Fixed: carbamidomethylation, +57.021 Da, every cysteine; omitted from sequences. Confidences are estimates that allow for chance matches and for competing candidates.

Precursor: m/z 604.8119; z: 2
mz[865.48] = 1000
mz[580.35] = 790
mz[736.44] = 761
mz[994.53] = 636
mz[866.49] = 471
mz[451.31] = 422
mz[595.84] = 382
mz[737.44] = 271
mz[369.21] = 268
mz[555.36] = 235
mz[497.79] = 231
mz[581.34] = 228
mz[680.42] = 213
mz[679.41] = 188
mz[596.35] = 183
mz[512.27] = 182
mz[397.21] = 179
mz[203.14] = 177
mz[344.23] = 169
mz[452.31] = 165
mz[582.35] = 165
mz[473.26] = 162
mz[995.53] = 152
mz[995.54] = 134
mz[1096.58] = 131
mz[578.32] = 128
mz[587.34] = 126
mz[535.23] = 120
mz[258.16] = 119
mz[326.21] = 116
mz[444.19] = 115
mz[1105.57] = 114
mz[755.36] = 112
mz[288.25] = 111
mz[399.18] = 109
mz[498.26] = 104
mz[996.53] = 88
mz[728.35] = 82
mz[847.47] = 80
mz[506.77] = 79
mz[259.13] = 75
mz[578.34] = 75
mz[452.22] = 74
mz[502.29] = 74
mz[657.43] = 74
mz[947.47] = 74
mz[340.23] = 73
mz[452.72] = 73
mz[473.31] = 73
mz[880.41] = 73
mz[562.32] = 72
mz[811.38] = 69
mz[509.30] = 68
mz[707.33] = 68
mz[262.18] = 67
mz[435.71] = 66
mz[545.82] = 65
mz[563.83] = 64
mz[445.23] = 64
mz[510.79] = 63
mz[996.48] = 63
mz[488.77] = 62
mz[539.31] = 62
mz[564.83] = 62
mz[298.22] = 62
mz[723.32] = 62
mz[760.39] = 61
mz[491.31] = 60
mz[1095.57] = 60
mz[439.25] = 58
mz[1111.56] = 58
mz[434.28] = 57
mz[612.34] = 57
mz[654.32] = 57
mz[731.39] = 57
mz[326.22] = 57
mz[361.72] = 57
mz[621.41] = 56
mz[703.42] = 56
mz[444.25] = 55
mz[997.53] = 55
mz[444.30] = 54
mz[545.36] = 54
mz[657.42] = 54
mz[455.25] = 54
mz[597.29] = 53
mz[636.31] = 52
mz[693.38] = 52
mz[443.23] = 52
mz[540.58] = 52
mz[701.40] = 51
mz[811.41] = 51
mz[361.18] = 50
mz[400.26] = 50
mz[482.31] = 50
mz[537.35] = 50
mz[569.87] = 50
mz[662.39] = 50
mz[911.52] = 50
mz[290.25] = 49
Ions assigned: y2 at 288.25, b3-H2O at 326.21, b3 at 344.23, y3-NH3 at 434.28, y3 at 451.31, y3 13C at 452.22, b4-H2O at 455.25, b4 at 473.26, y8^2+ at 497.79, a5 at 502.29, b5-H2O at 512.27, y4-H2O at 562.32, y4 at 580.35, y4 13C at 581.34, prec-H2O^2+ at 595.84, y5-NH3 at 662.39, y5 at 679.41, y6 at 736.44, y6 13C at 737.44, y7-H2O at 847.47, y7 at 865.48, y7 13C at 866.49, y8 at 994.53, y8 13C at 995.53, y9 at 1095.57
Proposed sequence: LTEEGVEYLR 99%
Chemical formula: C53H85N13O19; Theoretical neutral mass: 1207.6085 Da; Mass error: +0.6 ppm; Intensity explained: 52%

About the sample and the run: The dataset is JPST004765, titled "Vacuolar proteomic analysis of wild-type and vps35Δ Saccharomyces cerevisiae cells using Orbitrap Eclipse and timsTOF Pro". Sample: Saccharomyces cerevisiae. The sample: strain: BY4741; material: isolated vacuoles; genotype: wild type; time: stationary phase. Proteins were digested with trypsin. Expect fragment mass errors of up to 0.5 m/z.